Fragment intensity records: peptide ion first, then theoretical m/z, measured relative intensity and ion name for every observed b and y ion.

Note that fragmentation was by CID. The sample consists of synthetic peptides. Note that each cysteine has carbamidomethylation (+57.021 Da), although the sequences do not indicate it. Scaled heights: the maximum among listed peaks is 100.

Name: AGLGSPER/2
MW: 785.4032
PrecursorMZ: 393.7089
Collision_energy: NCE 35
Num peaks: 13
129.066 2 b(2)
175.119 4 y(1)
242.150 24 b(3)
299.171 15 b(4)
329.680 58 y(6)++
358.190 12 y(7)++
386.203 22 b(5)
401.214 35 y(3)
488.246 30 y(4)
545.268 100 y(5)
612.299 3 b(7)
658.352 7 y(6)
715.373 2 y(7)

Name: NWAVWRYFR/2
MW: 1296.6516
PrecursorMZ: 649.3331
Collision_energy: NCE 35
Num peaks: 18
301.130 20 b(2)
322.187 4 y(2)
372.167 26 b(3)
414.219 4 y(5)++
463.753 3 y(6)++
471.235 4 b(4)
485.251 14 y(3)
499.272 8 y(7)++
562.277 1 b(8)++
592.312 11 y(8)++
641.352 100 y(4)
657.314 1 b(5)
813.415 9 b(6)
827.431 7 y(5)
926.500 4 y(6)
976.479 5 b(7)
997.537 4 y(7)
1123.547 23 b(8)

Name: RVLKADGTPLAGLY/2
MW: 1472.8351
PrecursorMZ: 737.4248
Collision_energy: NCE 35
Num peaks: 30
256.177 2 b(2)
295.165 3 y(2)
352.187 1 y(3)
369.261 13 b(3)
370.724 3 b(7)++
423.224 4 y(4)
469.775 1 b(9)++
497.356 12 b(4)
526.317 7 b(10)++
536.308 1 y(5)
553.298 12 y(11)++
561.835 18 b(11)++
568.393 14 b(5)
590.346 24 b(12)++
609.840 4 y(12)++
633.361 87 y(6)
646.888 100 b(13)++
659.374 1 y(13)++
683.420 43 b(6)
740.441 1 b(7)
791.430 7 y(8)
841.489 34 b(8)
906.457 5 y(9)
938.542 2 b(9)
977.494 4 y(10)
1051.626 21 b(10)
1105.589 3 y(11)
1122.663 9 b(11)
1179.684 6 b(12)
1218.673 1 y(12)

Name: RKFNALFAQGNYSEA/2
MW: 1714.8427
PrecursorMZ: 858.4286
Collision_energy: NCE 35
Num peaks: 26
306.130 1 y(3)
469.193 4 y(4)
474.774 3 b(8)++
538.804 2 b(9)++
546.315 1 b(4)
567.314 3 b(10)++
583.236 3 y(5)
617.352 17 b(5)
624.336 17 b(11)++
640.257 9 y(6)
705.867 43 b(12)++
730.436 33 b(6)
749.383 28 b(13)++
768.316 17 y(7)
780.378 1 y(14)++
813.905 100 b(14)++
839.353 16 y(8)
877.504 56 b(7)
948.541 54 b(8)
986.421 12 y(9)
1076.600 65 b(9)
1099.505 5 y(10)
1133.621 13 b(10)
1247.664 19 b(11)
1410.728 5 b(12)
1497.760 1 b(13)

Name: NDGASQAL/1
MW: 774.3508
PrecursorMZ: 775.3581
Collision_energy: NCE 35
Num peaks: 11
230.077 1 b(2)
287.099 9 b(3)
331.198 6 y(3)
358.136 10 b(4)
418.230 15 y(4)
445.168 11 b(5)
489.267 3 y(5)
546.288 11 y(6)
573.226 51 b(6)
644.263 100 b(7)
661.315 7 y(7)

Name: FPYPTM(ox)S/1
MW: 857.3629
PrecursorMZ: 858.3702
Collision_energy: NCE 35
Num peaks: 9
253.085 5 y(2)
354.133 6 y(3)
408.192 10 b(3)
451.186 100 y(4)
505.245 2 b(4)
606.292 7 b(5)
614.249 54 y(5)
711.302 11 y(6)
753.328 15 b(6)

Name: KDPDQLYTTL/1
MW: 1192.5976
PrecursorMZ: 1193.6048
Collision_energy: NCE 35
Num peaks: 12
341.182 12 b(3)
456.209 12 b(4)
497.261 2 y(4)
584.267 11 b(5)
610.345 2 y(5)
697.352 46 b(6)
738.403 19 y(6)
860.415 74 b(7)
950.483 89 y(8)
961.463 70 b(8)
1062.510 100 b(9)
1065.510 8 y(9)

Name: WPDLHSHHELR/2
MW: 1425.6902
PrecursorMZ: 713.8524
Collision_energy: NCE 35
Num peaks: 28
284.139 6 b(2)
288.203 55 y(2)
325.158 6 b(5)++
346.185 6 y(5)++
399.166 35 b(3)
417.246 23 y(3)
437.204 6 b(7)++
458.231 19 y(7)++
505.733 6 b(8)++
512.250 16 b(4)
514.773 61 y(8)++
554.305 42 y(4)
570.255 6 b(9)++
572.286 90 y(9)++
620.813 100 y(10)++
626.797 3 b(10)++
649.309 65 b(5)
691.363 55 y(5)
736.341 6 b(6)
778.395 74 y(6)
873.400 19 b(7)
915.454 65 y(7)
1010.459 13 b(8)
1028.538 45 y(8)
1139.502 39 b(9)
1143.565 16 y(9)
1240.618 3 y(10)
1252.586 10 b(10)

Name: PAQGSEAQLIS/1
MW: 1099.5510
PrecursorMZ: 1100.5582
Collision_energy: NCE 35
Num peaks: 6
570.252 6 b(6)
641.289 7 b(7)
769.348 22 b(8)
882.432 53 b(9)
932.468 2 y(9)
995.516 100 b(10)

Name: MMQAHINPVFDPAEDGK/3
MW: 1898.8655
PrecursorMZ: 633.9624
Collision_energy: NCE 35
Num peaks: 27
263.088 3 b(2)
308.650 5 y(6)++
413.689 6 b(7)++
439.698 5 y(8)++
448.204 2 y(4)
462.184 44 b(4)
489.232 5 y(9)++
511.749 61 b(9)++
519.241 2 y(5)
537.759 17 y(10)++
585.283 18 b(10)++
594.780 2 y(11)++
599.243 2 b(5)
616.294 25 y(6)
642.797 3 b(11)++
712.327 2 b(6)
731.321 17 y(7)
755.370 2 y(14)++
819.400 19 y(15)++
826.370 22 b(7)
848.877 4 b(15)++
878.389 100 y(8)
884.920 11 y(16)++
977.457 4 y(9)
1022.491 7 b(9)
1074.510 3 y(10)
1284.586 1 b(11)

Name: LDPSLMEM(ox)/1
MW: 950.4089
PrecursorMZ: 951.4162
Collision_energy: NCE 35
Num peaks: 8
295.096 2 y(2)
426.136 12 y(3)
526.287 8 b(5)
539.220 6 y(4)
657.328 38 b(6)
723.305 100 y(6)
786.370 62 b(7)
838.332 2 y(7)

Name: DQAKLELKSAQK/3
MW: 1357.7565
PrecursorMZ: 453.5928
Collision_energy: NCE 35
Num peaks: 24
147.113 4 y(1)
244.093 17 b(2)
275.171 1 y(2)
281.171 5 y(5)++
315.130 5 b(3)
337.713 100 y(6)++
346.208 4 y(3)
399.721 1 b(7)++
402.235 2 y(7)++
433.241 51 y(4)
458.777 10 y(8)++
507.285 1 b(9)++
522.824 20 y(9)++
542.803 3 b(10)++
556.309 3 b(5)
558.343 82 y(10)++
561.336 13 y(5)
606.833 6 b(11)++
622.372 2 y(11)++
674.420 5 y(6)
685.352 41 b(6)
798.436 9 b(7)
803.462 2 y(7)
916.546 4 y(8)

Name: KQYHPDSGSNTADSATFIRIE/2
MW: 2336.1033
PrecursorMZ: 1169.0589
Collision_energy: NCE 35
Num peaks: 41
417.246 3 y(3)
420.224 2 b(3)
530.330 4 y(4)
557.283 33 b(4)
677.398 6 y(5)
741.365 1 y(14)++
744.821 1 b(14)++
769.363 32 b(6)
778.446 6 y(6)
849.483 4 y(7)
856.395 3 b(7)
890.921 11 y(17)++
904.398 1 b(17)++
913.416 4 b(8)
936.515 100 y(8)
959.451 15 y(18)++
960.940 3 b(18)++
1000.448 4 b(9)
1038.990 19 b(19)++
1040.982 11 y(19)++
1051.542 8 y(9)
1095.532 43 b(20)++
1105.011 17 y(20)++
1114.491 4 b(10)
1122.579 6 y(10)
1215.539 2 b(11)
1223.627 5 y(11)
1286.576 4 b(12)
1337.670 5 y(12)
1401.603 51 b(13)
1424.702 5 y(13)
1481.723 9 y(14)
1488.635 1 b(14)
1559.672 4 b(15)
1568.755 48 y(15)
1660.720 2 b(16)
1683.782 6 y(16)
1780.835 70 y(17)
1807.788 2 b(17)
1917.894 6 y(18)
1920.872 3 b(18)

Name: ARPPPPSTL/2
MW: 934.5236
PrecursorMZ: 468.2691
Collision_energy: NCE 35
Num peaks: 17
211.629 8 b(4)++
228.146 25 b(2)
233.150 35 y(2)
260.156 15 b(5)++
308.682 25 b(6)++
325.198 8 b(3)
352.198 5 b(7)++
402.722 100 b(8)++
417.234 8 y(4)
422.251 12 b(4)
432.751 5 y(8)++
514.287 10 y(5)
519.304 10 b(5)
611.340 12 y(6)
703.389 52 b(7)
708.393 32 y(7)
804.436 20 b(8)